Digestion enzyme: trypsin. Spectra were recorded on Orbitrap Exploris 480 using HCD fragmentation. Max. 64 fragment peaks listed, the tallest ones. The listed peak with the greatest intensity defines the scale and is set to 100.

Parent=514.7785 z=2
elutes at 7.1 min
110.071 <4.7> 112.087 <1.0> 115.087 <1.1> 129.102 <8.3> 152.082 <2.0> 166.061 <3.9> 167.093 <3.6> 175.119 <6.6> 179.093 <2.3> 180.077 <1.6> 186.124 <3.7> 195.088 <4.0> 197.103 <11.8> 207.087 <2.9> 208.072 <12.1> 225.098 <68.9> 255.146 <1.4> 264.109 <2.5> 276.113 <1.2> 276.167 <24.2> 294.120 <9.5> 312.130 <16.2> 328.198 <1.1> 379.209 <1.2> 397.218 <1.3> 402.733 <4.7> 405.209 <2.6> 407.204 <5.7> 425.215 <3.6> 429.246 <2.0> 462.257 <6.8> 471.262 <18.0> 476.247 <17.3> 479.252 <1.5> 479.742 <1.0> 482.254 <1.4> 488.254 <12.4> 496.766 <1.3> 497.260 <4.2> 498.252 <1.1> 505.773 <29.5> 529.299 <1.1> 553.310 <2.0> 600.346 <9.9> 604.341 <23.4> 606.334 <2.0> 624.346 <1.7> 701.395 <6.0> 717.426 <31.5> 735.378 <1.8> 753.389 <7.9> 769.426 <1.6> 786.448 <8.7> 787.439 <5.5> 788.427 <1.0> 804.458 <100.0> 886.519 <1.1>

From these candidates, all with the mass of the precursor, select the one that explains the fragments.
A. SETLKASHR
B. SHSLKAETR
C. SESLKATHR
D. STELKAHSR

It is B, SHSLKAETR. b and y ion matches: 2 for A, 15 for B, 2 for C and 2 for D.

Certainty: 99%
Peaks accounted for: 804.458: y7; 225.098: b2; 717.426: y6; 505.773: parent-H2O 2+; 276.167: y2; 604.341: y5; 471.262: y8 2+; 476.247: y4; 312.130: b3; 197.103: a2; 294.120: b3-H2O; 786.448: y7-H2O; 753.389: b7; 462.257: y8-H2O 2+; 175.119: y1; 407.204: b4-H2O; 787.439: y7-NH3; 110.071: imm. H; 402.733: y7 2+; 425.215: b4; 207.087: b2-H2O; 405.209: y3; 606.334: b6-H2O; 553.310: b5; 735.378: b7-H2O; 624.346: b6; 397.218: a4; 112.087: imm. R-NH3